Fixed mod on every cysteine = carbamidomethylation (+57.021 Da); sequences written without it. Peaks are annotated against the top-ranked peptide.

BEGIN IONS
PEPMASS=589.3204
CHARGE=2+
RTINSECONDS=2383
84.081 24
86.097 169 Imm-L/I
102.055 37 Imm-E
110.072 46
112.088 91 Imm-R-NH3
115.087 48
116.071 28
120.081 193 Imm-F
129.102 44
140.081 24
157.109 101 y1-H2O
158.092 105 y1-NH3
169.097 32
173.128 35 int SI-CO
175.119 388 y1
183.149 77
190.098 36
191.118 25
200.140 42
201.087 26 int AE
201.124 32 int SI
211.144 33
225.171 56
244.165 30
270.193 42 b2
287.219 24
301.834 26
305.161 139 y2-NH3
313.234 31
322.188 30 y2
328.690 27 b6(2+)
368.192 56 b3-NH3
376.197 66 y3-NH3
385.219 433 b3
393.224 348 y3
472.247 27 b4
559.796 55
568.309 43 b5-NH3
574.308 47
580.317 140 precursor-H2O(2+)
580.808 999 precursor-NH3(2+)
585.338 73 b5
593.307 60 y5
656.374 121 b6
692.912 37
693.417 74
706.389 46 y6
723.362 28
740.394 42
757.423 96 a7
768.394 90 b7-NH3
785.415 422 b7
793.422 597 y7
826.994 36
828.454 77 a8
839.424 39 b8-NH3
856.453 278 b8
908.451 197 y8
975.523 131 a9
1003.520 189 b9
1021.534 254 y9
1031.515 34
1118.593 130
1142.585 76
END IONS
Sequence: RLDSIAEAFR (near certain)
Mods: none
Molecular formula: C51H84N16O16
Theoretical neutral mass: 1176.6251 Da
Bonds covered: 9 of 9
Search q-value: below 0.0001
From protein: TATA-binding protein interacting (TIP20) domain-containing protein (SMACR_07972, A0A8S8ZMD9)
Residues: 1245-1254
Organism: Sordaria macrospora

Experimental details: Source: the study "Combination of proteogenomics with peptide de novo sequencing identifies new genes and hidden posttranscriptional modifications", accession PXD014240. Species: Sordaria macrospora. Conditions of this sample: strain: R19027 (wild type); genotype: wild type; genome: PRJNA391581; material: mycelium; time: 7 days; medium: BMM liquid medium; method: trypsin digestion, pH 8. Protease for the digest: trypsin.